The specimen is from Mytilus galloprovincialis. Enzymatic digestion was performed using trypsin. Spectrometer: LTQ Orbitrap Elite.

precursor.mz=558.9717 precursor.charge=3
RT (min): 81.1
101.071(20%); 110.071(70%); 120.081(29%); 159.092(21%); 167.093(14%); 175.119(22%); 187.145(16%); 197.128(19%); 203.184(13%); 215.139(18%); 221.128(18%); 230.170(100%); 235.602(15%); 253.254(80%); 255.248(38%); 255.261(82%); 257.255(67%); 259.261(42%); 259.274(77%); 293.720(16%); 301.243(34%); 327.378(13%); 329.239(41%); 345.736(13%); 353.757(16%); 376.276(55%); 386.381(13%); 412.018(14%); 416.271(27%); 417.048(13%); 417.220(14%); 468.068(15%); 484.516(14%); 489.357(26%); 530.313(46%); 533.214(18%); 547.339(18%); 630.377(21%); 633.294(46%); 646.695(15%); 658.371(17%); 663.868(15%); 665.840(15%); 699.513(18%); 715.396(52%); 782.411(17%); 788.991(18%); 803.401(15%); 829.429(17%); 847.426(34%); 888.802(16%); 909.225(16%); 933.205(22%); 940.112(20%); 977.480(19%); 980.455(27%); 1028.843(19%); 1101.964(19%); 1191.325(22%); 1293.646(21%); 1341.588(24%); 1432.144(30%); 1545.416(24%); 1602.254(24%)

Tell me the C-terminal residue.
Arginine, i.e. R.

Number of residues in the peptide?
A total of 13 residues.

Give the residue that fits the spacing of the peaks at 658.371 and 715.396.
The match is glycine (G): gap 57.025, residue mass 57.021.

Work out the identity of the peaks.
mz,ion
175.12,y1 +R
417.22,y3 +NQ
633.29,y5 +TD
847.43,y7 +TL
329.24,b1 +(tmt)-V
416.27,b2 +S
530.31,b3 +N
658.37,b4 +Q
715.40,b5 +G
301.24,a1
630.38,a4
101.07,imm(Q)
230.17,intact tag

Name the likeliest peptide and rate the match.
(tmt)-VSNQGITLTDNQR
Assignment confidence: 99%

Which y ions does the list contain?
y1, y3, y5 and y7.